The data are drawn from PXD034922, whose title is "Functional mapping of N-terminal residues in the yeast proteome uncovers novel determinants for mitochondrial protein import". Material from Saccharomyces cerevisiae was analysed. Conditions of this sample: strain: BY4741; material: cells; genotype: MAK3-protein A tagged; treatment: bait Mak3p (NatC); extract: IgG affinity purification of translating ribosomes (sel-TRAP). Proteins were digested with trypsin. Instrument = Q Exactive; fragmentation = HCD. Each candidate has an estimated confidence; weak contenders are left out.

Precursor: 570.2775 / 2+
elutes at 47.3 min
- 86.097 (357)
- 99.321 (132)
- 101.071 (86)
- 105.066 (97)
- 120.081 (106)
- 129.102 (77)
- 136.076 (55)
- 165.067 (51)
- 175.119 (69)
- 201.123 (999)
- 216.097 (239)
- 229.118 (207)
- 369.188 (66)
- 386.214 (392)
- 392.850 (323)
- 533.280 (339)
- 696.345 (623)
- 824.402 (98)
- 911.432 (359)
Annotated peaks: y1 +R 175.119, y3 +PN 386.214, y4 +F 533.280, y5 +Y 696.345, y6 +Q 824.402, y7 +S 911.432, b2 +DI 229.118, y3-NH3 369.188, a2 201.123, int(SQ) 216.097, imm L/I 86.097, imm Q 101.071, imm F 120.081, imm Y 136.076
Match: DISQYFPNR, probability 99%
Modifications: none | Molecular formula: C51H74N14O16 | Intensity explained: 85% | Cleavages seen: 6 of 8 | From protein: Transcriptional regulatory protein DOT6 (DOT6, P40059) | Location: 96-104 | Species: Saccharomyces cerevisiae | Residues whose order the peaks leave open: D1-I2, P7-N8